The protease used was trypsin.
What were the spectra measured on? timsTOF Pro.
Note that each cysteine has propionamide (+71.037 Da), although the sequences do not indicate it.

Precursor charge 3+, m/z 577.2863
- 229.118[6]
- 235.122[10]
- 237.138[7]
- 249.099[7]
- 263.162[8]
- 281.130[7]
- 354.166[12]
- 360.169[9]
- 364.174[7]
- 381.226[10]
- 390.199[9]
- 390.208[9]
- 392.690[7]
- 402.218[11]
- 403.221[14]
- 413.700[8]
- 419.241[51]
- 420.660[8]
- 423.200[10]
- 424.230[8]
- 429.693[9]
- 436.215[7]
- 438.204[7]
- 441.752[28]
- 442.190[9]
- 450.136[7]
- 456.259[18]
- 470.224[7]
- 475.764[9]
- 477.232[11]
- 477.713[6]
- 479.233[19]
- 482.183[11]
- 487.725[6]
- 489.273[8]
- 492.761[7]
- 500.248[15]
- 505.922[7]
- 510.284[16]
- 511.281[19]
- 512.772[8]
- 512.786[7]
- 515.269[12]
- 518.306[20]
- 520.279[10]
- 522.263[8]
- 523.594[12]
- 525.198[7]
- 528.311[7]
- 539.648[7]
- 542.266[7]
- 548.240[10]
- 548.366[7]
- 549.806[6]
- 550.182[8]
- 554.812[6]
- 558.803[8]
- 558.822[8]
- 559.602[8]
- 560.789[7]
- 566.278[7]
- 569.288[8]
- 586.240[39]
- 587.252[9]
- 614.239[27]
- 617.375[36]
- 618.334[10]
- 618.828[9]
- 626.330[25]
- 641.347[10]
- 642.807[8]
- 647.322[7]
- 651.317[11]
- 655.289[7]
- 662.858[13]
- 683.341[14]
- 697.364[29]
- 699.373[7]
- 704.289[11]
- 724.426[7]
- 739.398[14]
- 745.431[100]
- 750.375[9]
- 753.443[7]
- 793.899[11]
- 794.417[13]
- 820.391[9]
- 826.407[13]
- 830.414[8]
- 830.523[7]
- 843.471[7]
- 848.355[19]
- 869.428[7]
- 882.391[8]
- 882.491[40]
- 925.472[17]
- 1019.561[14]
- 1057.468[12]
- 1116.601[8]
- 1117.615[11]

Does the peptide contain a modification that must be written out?
No, there is none to report.

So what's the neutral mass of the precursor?
Taking the proton mass 1.00728 off the m/z and then multiplying by 3 gives 1728.837 Da.

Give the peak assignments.
745.431 y6; 419.241 y3; 882.491 y7; 586.240 a6; 617.375 y5; 441.752 y7(2+); 614.239 b6; 518.306 y4; 848.355 b8; 510.284 y8(2+); 1019.561 y8; 662.858 y11(2+); 402.218 y3-NH3; 548.240 b10-H2O(2+); 618.828 y10-NH3(2+); 558.803 y9(2+); 1116.601 y9

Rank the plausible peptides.
SGSCAHPHHQVVPFR
Reliability: confident, 99%

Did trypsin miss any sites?
Missed cleavages: none.

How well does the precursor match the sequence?
Calc. m/z 577.2828, error +6.0 ppm.